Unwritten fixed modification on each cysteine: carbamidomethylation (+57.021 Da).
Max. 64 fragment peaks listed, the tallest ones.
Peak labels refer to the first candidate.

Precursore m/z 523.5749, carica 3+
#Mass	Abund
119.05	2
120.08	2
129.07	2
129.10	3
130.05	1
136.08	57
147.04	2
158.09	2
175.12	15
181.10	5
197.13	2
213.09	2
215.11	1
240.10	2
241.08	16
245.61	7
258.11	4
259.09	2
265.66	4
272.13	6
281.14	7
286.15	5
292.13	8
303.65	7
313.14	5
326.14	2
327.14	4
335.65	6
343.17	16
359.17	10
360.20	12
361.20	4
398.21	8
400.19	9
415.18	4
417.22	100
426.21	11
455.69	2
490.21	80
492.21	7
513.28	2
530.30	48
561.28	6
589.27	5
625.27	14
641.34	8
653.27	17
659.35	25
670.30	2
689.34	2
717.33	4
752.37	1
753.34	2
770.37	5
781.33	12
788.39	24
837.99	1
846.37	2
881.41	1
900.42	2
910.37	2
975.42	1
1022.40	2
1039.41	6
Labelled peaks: y4 417.22, b4 490.21, Y immonium 136.08, y5 530.30, y6 659.35, y7 788.39, b5 653.27, b3 343.17, internal EE-H2O 241.08, y1 175.12, a5 625.27, b6 781.33, y3 360.20, b4-CH4SO 426.21, y4-NH3 400.19, y6-H2O 641.34, internal YQ 292.13, b4^2 245.61, b2 272.13, b8 1039.41, y7-H2O 770.37, b5-CH4SO 589.27, y2-NH3 286.15, b6-CH4SO 717.33, y5^2 265.66, internal QE 258.11, b5^2 327.14, y1-NH3 158.09, b7 910.37, y5-NH3 513.28, b7^2 455.69, internal EE 259.09, b3-NH3 326.14, internal QE-H2O 240.10, b7-CH4SO 846.37, b8-CH4SO 975.42
Peptide call: RDAM[Oxidation]YQEELGGQR
Reliability: high, 99%
Modifications: oxidation on M4
Chemical formula: C63H101N21O24S
Error: -1.3 ppm
Intensity explained: 84%
Backbone bonds with an ion: 10 of 12
Taxon: Homo sapiens
Order taken from the database: R1-D2, G11-Q12

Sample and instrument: Material from Homo sapiens was analysed. The peptides result from digestion with trypsin. Fragmentation by HCD.